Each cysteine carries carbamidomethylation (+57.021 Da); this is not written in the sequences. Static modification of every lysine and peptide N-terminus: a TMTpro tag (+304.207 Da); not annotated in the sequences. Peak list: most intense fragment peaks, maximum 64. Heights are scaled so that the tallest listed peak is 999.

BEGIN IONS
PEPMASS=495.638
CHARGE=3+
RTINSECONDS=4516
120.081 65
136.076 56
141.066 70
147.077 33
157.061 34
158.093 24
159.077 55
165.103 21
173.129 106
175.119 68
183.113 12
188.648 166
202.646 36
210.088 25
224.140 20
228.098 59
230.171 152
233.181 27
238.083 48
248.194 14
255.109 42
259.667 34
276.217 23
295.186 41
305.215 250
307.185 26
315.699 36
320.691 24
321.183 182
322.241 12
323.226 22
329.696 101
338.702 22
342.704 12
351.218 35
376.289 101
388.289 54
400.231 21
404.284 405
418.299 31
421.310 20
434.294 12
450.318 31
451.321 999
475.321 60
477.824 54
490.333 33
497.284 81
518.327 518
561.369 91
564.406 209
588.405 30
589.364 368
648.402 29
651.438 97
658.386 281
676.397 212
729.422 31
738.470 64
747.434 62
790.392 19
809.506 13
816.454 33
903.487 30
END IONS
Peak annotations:
451.321  y1
564.406  y2
651.438  y3
738.470  y4
809.506  y5
404.284  b1
518.327  b2
589.364  b3
676.397  b4
747.434  b5
434.294  y1-NH3
658.386  b4-H2O
729.422  b5-H2O
816.454  b6-H2O
903.487  b7-H2O
376.289  a1
490.333  a2
561.369  a3
648.402  a4
141.066  int(AS-H2O)
159.077  int(AS)
305.215  cleaved tag
Putative IDs: {"VNASASSLK": "confident, 99%"}
Mods: only the fixed ones; Calculated mass: 1483.8855 Da; Bonds covered: 8 of 8; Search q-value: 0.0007; Taxon: Rattus norvegicus; Measured neutral mass: 1483.892 Da

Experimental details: Organism of origin: Rattus norvegicus. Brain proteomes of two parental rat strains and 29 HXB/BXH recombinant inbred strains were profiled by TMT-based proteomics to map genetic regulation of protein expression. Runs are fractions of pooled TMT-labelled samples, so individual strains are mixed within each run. Experimental condition: material: whole brain. Protein cleavage by trypsin. Instrument: Orbitrap Fusion, HCD.